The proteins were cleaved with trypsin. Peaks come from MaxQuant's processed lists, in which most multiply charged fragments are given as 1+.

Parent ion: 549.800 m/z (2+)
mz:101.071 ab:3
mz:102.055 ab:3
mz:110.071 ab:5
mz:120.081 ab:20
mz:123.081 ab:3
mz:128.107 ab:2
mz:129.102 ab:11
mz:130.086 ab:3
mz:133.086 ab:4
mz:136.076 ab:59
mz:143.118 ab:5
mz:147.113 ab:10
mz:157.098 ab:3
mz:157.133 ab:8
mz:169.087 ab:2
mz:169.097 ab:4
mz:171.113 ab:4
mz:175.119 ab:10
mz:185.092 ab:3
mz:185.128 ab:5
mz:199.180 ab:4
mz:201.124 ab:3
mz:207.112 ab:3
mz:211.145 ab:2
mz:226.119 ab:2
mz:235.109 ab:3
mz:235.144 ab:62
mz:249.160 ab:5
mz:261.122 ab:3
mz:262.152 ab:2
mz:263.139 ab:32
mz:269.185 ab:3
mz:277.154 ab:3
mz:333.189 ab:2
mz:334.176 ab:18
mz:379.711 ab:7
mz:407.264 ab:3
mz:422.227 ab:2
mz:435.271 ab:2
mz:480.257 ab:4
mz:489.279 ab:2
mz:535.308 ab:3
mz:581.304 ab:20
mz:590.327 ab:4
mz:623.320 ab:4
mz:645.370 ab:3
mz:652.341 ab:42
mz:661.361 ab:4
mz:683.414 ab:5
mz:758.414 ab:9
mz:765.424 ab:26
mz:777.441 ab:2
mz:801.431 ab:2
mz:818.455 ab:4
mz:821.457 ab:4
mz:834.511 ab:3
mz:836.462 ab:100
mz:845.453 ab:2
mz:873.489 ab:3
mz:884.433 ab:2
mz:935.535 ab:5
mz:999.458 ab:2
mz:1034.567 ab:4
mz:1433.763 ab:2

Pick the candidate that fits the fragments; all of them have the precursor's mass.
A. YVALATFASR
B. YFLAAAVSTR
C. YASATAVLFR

YVALATFASR (A). The counts of b and y ions that match are 11 for A, 2 for B and 4 for C.

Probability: 99%
Fragment ions:
175.12	y(1)
262.15	y(2)
333.19	y(3)
480.26	y(4)
581.30	y(5)
652.34	y(6)
765.42	y(7)
836.46	y(8)
935.54	y(9)
263.14	b(2)
334.18	b(3)
818.46	y(8)-H2O
235.14	a(2)
143.12	internal VA-CO
157.13	internal AL-CO
171.11	internal VA
185.13	internal AL
120.08	imm(F)
136.08	imm(Y)